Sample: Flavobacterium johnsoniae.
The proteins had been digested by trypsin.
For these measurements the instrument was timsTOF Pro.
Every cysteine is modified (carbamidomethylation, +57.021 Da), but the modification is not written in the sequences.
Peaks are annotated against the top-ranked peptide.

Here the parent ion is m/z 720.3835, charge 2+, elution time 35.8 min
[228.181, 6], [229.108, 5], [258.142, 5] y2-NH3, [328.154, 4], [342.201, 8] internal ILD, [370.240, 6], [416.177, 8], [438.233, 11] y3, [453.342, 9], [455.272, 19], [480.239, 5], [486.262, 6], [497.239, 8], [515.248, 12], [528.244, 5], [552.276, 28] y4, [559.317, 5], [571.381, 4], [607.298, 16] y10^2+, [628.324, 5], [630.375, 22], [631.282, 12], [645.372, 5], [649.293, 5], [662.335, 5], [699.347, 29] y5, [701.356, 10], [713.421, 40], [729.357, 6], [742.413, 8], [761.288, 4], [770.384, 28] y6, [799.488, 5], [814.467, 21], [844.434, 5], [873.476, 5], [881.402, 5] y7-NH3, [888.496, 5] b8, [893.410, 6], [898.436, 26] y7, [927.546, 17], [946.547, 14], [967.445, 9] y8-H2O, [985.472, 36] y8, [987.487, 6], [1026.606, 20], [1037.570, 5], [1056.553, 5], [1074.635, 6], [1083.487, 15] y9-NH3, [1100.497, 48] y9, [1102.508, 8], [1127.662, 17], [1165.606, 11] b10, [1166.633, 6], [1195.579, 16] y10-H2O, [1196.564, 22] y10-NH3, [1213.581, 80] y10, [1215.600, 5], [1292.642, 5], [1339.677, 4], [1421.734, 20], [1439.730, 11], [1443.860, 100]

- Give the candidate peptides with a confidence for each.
  IILDSQAFNYQK 0.99

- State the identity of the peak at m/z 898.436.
  The ion y7 accounts for m/z 898.436: the last 7 residues (QAFNYQK), charge 1+.

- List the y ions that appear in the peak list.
  y3, y4, y5, y6, y7, y8, y9 and y10.

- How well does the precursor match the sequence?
  By calculation the m/z is 720.3801, which means an error of +4.7 ppm.

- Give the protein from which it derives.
  Glycosyltransferase involved in cell wall bisynthesis (SAMN05444388_105258, A0A1M5P838), residues 4 to 15.